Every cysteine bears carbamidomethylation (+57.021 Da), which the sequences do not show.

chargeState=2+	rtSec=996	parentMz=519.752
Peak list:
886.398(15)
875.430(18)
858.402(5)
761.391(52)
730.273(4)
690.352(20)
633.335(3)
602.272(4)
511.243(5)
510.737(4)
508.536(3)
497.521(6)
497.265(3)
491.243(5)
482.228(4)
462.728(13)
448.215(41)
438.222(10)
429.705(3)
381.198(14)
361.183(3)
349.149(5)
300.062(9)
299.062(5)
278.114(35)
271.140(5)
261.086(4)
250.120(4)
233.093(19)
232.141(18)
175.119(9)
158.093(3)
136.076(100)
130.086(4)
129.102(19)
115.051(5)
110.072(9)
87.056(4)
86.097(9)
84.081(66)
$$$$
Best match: YNAK[+114.0429]SEGR
Confidence in the match: 99%
Modifications: a diglycine remnant of ubiquitin on K4 | Bond coverage: 7 of 7 | Protein's organism: Mus musculus
Annotation:
* 175.12 = y1
* 232.14 = y2
* 361.18 = y3
* 448.22 = y4
* 690.35 = y5
* 761.39 = y6
* 381.20 = y6++
* 875.43 = y7
* 438.22 = y7++
* 278.11 = b2
* 349.15 = b3
* 158.09 = y1-NH3
* 858.40 = y7-NH3
* 429.71 = y7-NH3++
* 261.09 = b2-NH3
* 250.12 = a2
* 511.24 = precursor-NH3++
* 87.06 = imm. N
* 136.08 = imm. Y

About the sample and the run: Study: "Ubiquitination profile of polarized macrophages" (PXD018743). The sample was taken from Mus musculus. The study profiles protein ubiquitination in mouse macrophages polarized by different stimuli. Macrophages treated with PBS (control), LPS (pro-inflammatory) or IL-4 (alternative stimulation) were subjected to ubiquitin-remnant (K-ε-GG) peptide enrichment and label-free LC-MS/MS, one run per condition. Sample details: material: macrophages; treatment: lipopolysaccharide; extract: K-ε-GG ubiquitin remnant peptide enrichment. The digest was prepared with trypsin. The measurements used Q Exactive as the mass spectrometer and HCD for fragmentation.